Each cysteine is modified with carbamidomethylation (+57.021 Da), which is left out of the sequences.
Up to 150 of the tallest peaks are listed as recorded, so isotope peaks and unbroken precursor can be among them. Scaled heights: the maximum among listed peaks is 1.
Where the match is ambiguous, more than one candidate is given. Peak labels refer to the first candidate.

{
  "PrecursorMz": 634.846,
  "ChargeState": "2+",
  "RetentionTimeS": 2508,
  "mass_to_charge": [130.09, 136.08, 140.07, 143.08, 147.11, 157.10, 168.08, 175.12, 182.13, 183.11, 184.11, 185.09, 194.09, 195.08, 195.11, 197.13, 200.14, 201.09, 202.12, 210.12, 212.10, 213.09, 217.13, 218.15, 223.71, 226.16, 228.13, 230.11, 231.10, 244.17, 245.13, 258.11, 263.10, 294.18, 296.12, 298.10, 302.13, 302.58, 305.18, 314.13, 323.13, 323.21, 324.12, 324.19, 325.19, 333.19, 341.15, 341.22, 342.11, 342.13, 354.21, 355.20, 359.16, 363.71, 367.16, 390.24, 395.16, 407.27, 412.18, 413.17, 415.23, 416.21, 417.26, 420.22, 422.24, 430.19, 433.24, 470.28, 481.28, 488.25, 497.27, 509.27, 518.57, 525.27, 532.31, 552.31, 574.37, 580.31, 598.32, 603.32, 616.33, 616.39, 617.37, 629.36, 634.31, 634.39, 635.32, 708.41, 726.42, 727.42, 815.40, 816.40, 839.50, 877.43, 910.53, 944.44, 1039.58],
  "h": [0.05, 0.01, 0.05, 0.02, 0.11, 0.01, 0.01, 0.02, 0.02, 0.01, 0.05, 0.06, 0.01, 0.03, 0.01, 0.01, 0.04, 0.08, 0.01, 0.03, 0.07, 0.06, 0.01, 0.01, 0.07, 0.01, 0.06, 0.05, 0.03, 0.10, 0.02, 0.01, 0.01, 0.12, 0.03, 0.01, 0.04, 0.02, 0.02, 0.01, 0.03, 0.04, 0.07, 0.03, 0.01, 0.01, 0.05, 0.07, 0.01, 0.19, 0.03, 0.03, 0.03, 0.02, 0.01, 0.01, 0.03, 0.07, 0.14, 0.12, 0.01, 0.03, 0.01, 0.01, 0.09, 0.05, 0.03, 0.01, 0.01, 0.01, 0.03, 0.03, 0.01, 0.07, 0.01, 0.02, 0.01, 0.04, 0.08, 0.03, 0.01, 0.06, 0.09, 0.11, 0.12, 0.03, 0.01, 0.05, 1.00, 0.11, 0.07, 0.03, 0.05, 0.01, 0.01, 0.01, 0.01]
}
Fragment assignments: 147.11 y1 +K, 218.15 y2 +A, 305.18 y3 +S, 433.24 y4 +Q, 532.31 y5 +V, 629.36 y6 +P, 726.42 y7 +P, 363.71 y7²⁺, 839.50 y8 +I, 910.53 y9 +A, 1039.58 y10 +E, 230.11 b2 +QT, 359.16 b3 +E, 430.19 b4 +A, 130.09 y1-NH3, 200.14 y2-H2O, 415.23 y4-H2O, 416.21 y4-NH3, 708.41 y7-H2O, 355.20 y7-NH3²⁺, 212.10 b2-H2O, 213.09 b2-NH3, 341.15 b3-H2O, 342.13 b3-NH3, 412.18 b4-H2O, 413.17 b4-NH3, 525.27 b5-H2O, 202.12 a2, 195.11 int PP, 197.13 int PV, 201.09 int EA, 228.13 int VQ, 231.10 int TE, 294.18 int PPV, 302.13 int TEA, 325.19 int PVQ, 407.27 int IPPV, 422.24 int PPVQ, 509.27 int PPVQS, 580.31 int PPVQSA, 727.42 y7 isotope
Best match: QTEAIPPVQSAK, probability 99%
Chemical formula: C55H93N15O19 | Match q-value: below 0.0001 | Protein's organism: Cajanus cajan | Neutral mass: 1267.677 Da | Residues whose order the peaks leave open: Q1-T2

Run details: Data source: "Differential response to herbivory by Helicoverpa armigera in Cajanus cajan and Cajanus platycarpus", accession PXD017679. The sample was sourced from Cajanus cajan. Experimental condition: material: leaf. The digesting enzyme was trypsin. Measured on Q Exactive HF.